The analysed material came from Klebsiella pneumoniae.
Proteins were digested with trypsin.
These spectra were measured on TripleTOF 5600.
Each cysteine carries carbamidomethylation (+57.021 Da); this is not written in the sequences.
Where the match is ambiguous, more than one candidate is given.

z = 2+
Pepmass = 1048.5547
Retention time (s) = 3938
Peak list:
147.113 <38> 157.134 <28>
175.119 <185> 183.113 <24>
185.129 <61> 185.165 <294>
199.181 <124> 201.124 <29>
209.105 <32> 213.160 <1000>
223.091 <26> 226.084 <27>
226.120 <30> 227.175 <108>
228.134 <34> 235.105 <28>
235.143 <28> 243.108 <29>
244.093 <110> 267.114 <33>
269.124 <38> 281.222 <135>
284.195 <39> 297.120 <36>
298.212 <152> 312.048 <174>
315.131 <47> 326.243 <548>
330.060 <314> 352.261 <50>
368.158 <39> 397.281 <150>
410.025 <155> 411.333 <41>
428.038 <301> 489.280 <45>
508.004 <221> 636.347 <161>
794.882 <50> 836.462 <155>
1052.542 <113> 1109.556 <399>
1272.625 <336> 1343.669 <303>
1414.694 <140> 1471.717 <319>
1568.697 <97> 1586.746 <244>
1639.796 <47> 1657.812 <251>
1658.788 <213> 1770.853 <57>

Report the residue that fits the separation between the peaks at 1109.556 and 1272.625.
Observed difference: 163.069. Matching residue: tyrosine (Y). Residue mass: 163.063.

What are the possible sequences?
IVIIAN[Deamidated]GAAYGSESLFNSLR (prob. 0.98)

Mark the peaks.
157.134 internal-IA-CO, 175.119 y1, 183.113 internal-SL-H2O, 185.129 internal-IA, 185.165 a2, 199.181 internal-II-CO, 201.124 internal-SL, 213.160 b2, 227.175 internal-II, 244.093 internal-AN[Deamidated]G, 298.212 internal-IIA, 315.131 internal-AN[Deamidated]GA, 326.243 b3, 397.281 internal-VIIA, 489.280 y4, 636.347 y5, 836.462 y7, 1052.542 y9, 1109.556 y10, 1272.625 y11, 1343.669 y12, 1414.694 y13, 1471.717 y14, 1586.746 y15, 1770.853 y17